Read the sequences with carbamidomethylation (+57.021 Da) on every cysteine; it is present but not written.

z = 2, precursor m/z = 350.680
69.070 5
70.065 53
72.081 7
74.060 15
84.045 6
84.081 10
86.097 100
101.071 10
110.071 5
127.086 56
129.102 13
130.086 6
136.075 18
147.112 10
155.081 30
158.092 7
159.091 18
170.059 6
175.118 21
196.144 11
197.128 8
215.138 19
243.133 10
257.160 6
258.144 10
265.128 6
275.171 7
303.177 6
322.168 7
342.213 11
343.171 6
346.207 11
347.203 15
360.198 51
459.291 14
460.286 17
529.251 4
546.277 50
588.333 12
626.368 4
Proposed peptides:
#1 GPWGGAR, firm
Calculated monoisotopic mass: 699.3453 Da
Bonds covered: 5 of 6
Source protein: Alanine--glyoxylate aminotransferase 2, mitochondrial (MEDL_64462, A0A8S3VH07)
Residues: 218-224
Protein's organism: Mytilus edulis
Residues whose order the peaks leave open: G5-A6
Assigned peaks: 175.118 is y1+ +R, 303.177 is y3+ +GA, 360.198 is y4+ +G, 546.277 is y5+ +W, 322.168 is y6++ +P, 155.081 is b2+ +GP, 158.092 is y1-NH3+, 343.171 is y4-NH3+, 529.251 is y5-NH3+, 265.128 is y5-NH3++, 127.086 is a2+, 70.065 is P immonium, 159.091 is W immonium

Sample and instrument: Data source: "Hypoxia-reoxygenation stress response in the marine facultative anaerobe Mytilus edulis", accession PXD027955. The sample material stems from Mytilus edulis. Sample details: material: digestive gland mitochondria; extract: phosphoprotein enrichment; treatment: hypoxia-reoxygenation (10 min anoxia, 15 min reoxygenation). Cleavage enzyme: trypsin. These spectra were measured on Q Exactive.